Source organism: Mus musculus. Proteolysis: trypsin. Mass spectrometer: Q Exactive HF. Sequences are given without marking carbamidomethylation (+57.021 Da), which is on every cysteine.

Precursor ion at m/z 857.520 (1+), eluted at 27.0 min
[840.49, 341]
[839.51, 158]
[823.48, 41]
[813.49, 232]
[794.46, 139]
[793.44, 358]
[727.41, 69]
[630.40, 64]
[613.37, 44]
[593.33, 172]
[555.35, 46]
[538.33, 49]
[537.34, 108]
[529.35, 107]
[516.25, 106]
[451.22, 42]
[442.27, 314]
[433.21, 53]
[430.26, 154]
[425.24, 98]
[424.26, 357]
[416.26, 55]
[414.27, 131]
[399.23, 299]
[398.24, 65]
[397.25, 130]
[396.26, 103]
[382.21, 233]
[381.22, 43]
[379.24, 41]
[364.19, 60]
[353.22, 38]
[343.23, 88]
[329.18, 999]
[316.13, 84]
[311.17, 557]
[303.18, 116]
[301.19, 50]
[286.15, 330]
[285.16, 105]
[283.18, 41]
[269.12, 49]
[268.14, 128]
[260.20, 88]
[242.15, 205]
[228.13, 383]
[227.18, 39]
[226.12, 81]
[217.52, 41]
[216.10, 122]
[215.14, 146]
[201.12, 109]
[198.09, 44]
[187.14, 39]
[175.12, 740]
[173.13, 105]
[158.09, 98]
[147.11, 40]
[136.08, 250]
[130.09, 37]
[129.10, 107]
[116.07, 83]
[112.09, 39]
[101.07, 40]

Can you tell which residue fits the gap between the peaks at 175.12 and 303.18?
Difference 128.06, in line with glutamine (Q) (residue mass 128.06).

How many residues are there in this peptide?
The peptide is 7 residues long.

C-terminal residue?
The residue is arginine (R).

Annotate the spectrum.
175.12 -> y1 +R; 303.18 -> y2 +Q; 416.26 -> y3 +L; 529.35 -> y4 +L; 630.40 -> y5 +T; 228.13 -> b2 +LN; 329.18 -> b3 +T; 442.27 -> b4 +L; 555.35 -> b5 +L; 613.37 -> y5-NH3; 727.41 -> y6-NH3; 424.26 -> b4-H2O; 425.24 -> b4-NH3; 537.34 -> b5-H2O; 301.19 -> a3; 414.27 -> a4; 839.51 -> p-H2O; 840.49 -> p-NH3; 187.14 -> internal TL-CO; 198.09 -> internal NT-H2O; 215.14 -> internal TL; 216.10 -> internal NT; 227.18 -> internal LL; 242.15 -> internal LQ; 101.07 -> imm. Q; 112.09 -> imm. R-NH3

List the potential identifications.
{"LNTLLQR": "very high"}

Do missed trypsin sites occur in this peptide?
None.

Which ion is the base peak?
m/z 329.18 is labelled b3, which refers to the first 3 residues (LNT), charge 1+.

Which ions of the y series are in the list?
y1, y2, y3, y4 and y5.